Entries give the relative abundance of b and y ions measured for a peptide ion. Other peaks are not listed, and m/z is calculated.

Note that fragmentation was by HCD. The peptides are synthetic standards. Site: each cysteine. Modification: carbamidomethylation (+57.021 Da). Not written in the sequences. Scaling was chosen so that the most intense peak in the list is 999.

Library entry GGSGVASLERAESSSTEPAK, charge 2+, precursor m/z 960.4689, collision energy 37
'147.113','330' "y1"|'202.082','10' "b3"|'218.150','240' "y2"
'259.104','70' "b4"|'315.203','999' "y3"|'358.172','60' "b5"
'429.209','20' "b6"|'444.245','40' "y4"|'516.241','10' "b7"
'545.293','30' "y5"|'581.789','20' "y11 2+"|'632.325','30' "y6"
'719.357','20' "y7"|'746.368','10' "y14 2+"|'758.368','10' "b9"
'781.886','10' "y15 2+"|'806.389','30' "y8"|'903.447','10' "y18 2+"
'914.469','50' "b10"|'985.506','20' "b11"|'1006.469','20' "y10"
'1114.549','120' "b12"|'1162.570','20' "y11"|'1201.581','40' "b13"
'1288.613','60' "b14"|'1291.612','20' "y12"|'1375.645','50' "b15"
'1404.697','50' "y13"|'1476.693','60' "b16"|'1491.729','60' "y14"
'1562.766','90' "y15"|'1605.735','430' "b17"|'1773.825','20' "b19"

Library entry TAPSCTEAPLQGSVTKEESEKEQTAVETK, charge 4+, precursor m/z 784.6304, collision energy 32
'147.113','226' "y1"|'173.092','516' "b2"|'248.160','709' "y2"
'270.145','64' "b3"|'357.177','64' "b4"|'377.203','226' "y3"
'476.271','161' "y4"|'517.280','97' "y9 2+"|'547.309','129' "y5"
'579.623','64' "y15 3+"|'612.646','32' "y16 3+"|'618.255','64' "b6"
'625.317','97' "y11 2+"|'641.657','32' "y17 3+"|'648.356','226' "y6"
'660.664','129' "y18 3+"|'689.838','129' "y12 2+"|'703.350','193' "y19 3+"
'741.045','64' "y20 3+"|'754.360','129' "y13 2+"|'773.396','902' "y21 3+"
'776.415','226' "y7"|'797.075','451' "y22 3+"|'818.407','193' "y14 2+"
'840.089','129' "y23 3+"|'868.931','387' "y15 2+"|'873.771','258' "y24 3+"
'887.417','64' "b25 3+"|'905.457','290' "y8"|'918.465','193' "y16 2+"
'927.115','193' "y25 3+"|'956.126','193' "y26 3+"|'961.981','161' "y17 2+"
'988.477','354' "y27 3+"|'990.492','999' "y18 2+"|'1028.472','64' "b10"
'1033.552','64' "y9"|'1054.521','387' "y19 2+"|'1111.063','161' "y20 2+"
'1159.590','902' "y21 2+"|'1162.595','32' "y10"|'1195.108','258' "y22 2+"
'1249.627','97' "y11"|'1259.630','97' "y23 2+"|'1378.670','64' "y12"
'1507.712','64' "y13"

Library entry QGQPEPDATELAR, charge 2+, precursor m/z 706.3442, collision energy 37
'175.119','170' "y1"|'186.087','280' "b2"|'246.156','50' "y2"
'314.146','320' "b3"|'359.240','120' "y3"|'436.727','120' "y8 2+"
'488.283','60' "y4"|'589.330','100' "y5"|'660.367','579' "y6"
'775.394','110' "y7"|'872.447','999' "y8"|'1001.490','90' "y9"
'1098.543','989' "y10"|'1283.623','20' "y12"

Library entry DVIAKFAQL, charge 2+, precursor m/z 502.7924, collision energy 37
'132.102','390' "y1"|'215.103','999' "b2"|'260.160','140' "y2"
'328.187','210' "b3"|'331.198','70' "y3"|'399.224','90' "b4"
'478.266','60' "y4"|'606.361','300' "y5"|'674.387','90' "b6"
'677.398','539' "y6"|'745.424','90' "b7"|'790.482','220' "y7"